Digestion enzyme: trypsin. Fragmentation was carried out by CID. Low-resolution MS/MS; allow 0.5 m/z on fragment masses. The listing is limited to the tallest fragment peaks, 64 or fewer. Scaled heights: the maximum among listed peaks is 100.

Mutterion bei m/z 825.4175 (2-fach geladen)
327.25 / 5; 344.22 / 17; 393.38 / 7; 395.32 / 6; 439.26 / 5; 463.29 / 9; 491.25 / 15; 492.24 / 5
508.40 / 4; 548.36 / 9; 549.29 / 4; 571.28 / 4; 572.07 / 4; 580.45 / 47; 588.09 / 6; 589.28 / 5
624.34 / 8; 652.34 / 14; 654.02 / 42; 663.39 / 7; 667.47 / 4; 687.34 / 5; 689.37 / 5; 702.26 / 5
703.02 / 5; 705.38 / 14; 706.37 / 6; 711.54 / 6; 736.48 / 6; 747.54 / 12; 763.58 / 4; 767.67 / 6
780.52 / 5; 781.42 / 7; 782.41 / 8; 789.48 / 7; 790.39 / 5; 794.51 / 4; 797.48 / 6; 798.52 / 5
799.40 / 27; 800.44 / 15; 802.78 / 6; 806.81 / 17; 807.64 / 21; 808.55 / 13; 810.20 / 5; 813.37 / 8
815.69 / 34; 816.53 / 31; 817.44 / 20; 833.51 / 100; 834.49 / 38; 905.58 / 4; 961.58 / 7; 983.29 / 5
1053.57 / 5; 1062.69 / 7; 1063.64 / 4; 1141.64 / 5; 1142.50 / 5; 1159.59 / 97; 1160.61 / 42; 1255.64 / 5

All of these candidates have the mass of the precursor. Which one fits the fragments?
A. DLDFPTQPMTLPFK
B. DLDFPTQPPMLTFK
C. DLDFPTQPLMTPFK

Final answer: B, DLDFPTQPPMLTFK. For the b and y ions, the match counts are 14 for A, 18 for B and 15 for C.

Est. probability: 0.99
Peak assignments: y7 833.51; y10 1159.59; y10++ 580.45; y11++ 654.02; y10 isotope 1160.61; y7 isotope 834.49; b7-H2O 799.40; b3 344.22; b4 491.25; b7-H2O isotope 800.44; a4 463.29; y8 961.58; y9 1062.69; y3 395.32; y6 736.48; y12++ 711.54; y10-H2O 1141.64; b11 1255.64; b4 isotope 492.24; b6 689.37; y9 isotope 1063.64; y4 508.40